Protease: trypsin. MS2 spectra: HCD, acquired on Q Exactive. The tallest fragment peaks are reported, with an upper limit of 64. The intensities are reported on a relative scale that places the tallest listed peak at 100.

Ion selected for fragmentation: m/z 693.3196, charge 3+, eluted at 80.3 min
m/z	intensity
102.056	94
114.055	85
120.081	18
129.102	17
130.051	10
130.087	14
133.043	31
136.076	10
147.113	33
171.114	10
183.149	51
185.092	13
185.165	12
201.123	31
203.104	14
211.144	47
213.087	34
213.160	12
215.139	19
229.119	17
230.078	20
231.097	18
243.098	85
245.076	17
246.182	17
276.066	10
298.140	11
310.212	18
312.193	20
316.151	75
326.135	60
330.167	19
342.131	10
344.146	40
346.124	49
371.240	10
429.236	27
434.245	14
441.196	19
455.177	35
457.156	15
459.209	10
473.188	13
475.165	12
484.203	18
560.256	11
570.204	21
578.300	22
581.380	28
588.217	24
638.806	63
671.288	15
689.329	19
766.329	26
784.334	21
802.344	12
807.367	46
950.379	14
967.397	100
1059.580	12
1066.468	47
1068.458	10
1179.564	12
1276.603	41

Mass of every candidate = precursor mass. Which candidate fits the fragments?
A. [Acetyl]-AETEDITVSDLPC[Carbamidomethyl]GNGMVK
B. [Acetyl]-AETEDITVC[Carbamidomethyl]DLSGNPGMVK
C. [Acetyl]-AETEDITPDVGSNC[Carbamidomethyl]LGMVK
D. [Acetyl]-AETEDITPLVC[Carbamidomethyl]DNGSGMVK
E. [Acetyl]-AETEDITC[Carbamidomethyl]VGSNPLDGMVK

Answer: D
Matching the b and y ions to the spectrum gives 12 for A, 12 for B, 13 for C, 17 for D and 12 for E.

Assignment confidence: near certain, 99%
Fragment matches: 147.113 y(1), 246.182 y(2), 434.245 y(4), 578.300 y(6), 807.367 y(8), 967.397 y(9), 484.203 y(9)^2, 1066.468 y(10), 1276.603 y(12), 638.806 y(12)^2, 689.329 y(13)^2, 114.055 b(1), 243.098 b(2), 344.146 b(3), 473.188 b(4), 588.217 b(5), 802.344 b(7), 129.102 y(1)-H2O, 130.087 y(1)-NH3, 950.379 y(9)-NH3, 326.135 b(3)-H2O, 455.177 b(4)-H2O, 570.204 b(5)-H2O, 784.334 b(7)-H2O, 316.151 a(3), 183.149 internal PL-CO, 185.165 internal LV-CO, 201.123 internal DI-CO, 203.104 internal ET-CO, 211.144 internal PL, 213.087 internal ET-H2O, 213.160 internal LV, 215.139 internal IT, 229.119 internal DI, 230.078 internal DN, 231.097 internal ET, 245.076 internal ED, 276.066 internal C[Carbamidomethyl]D, 310.212 internal PLV, 312.193 internal ITP, 330.167 internal DIT, 346.124 internal TED, 459.209 internal TEDI, 475.165 internal ETED, 102.056 immonium E, 133.043 immonium C(cam)